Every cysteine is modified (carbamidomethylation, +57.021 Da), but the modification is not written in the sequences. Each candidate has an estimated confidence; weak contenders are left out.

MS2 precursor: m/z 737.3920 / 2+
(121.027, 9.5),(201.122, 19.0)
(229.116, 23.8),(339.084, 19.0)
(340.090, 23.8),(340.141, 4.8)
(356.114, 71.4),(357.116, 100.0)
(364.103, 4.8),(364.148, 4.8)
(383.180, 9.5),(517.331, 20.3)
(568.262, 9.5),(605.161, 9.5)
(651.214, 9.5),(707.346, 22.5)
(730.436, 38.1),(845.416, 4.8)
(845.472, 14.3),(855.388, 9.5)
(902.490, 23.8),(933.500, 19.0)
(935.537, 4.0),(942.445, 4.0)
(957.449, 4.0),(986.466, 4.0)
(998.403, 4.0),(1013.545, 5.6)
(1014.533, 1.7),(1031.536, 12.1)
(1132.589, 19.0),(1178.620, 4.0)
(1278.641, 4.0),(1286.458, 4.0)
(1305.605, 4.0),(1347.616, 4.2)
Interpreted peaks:
517.331 → y5
730.436 → y8
845.472 → y9
902.490 → y10
1031.536 → y11
1132.589 → y12
229.116 → b2
957.449 → b10
201.122 → a2
Candidates:
  VEITEGDGGVGTVLK (99%)
Formula: C63H108N16O24; Calculated monoisotopic mass: 1472.7722 Da; Mass error: -1.9 ppm; Cleavages seen: 7 of 14; Protein match: S-norcoclaurine synthase 2-like (LOC101513514, A0A1S2YJT3); Organism: Cicer arietinum

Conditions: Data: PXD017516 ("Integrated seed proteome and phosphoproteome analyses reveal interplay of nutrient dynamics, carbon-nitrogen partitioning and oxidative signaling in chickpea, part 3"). The sample was obtained from Cicer arietinum. Phosphoproteome study of chickpea seeds across three sequential developmental phases (nutrient synthesis, accumulation and utilization), spanning the photoheterotrophic developing seed to mature and germinating seeds. TiO2-enriched phosphopeptides from each phase were analysed in triplicate. Enzyme used for proteolysis: trypsin. Source instrument: TripleTOF 6600.